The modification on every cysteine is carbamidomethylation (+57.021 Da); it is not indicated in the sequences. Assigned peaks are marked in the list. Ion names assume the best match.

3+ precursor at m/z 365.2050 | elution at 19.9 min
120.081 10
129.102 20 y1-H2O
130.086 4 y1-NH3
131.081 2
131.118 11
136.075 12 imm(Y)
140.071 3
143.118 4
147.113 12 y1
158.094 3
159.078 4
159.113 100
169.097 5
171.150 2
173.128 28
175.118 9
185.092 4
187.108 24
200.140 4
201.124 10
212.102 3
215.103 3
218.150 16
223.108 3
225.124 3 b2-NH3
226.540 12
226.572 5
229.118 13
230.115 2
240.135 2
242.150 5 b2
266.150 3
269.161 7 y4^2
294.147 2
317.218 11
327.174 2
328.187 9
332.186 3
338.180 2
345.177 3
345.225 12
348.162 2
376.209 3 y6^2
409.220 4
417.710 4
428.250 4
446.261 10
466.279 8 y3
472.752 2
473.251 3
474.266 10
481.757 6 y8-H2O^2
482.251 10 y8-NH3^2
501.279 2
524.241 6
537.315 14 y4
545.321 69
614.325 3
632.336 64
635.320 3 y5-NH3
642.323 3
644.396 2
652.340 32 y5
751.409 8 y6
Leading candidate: LQTVDAYRK, confident, 99%
Modified residues: none
Formula: C48H80N14O15
Calculated monoisotopic mass: 1092.5928 Da
Explained intensity: 22%
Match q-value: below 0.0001
Source protein: Arabinose efflux permease family protein (Ferpe_0416, H9UAL3)

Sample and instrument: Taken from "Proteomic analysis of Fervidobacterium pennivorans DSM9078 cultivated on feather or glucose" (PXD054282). The sample derives from Fervidobacterium pennivorans DSM 9078. Sample conditions: strain: DSM 9078; genome: CP003260. Digestion was done with trypsin. Data were collected on Orbitrap Exploris 480.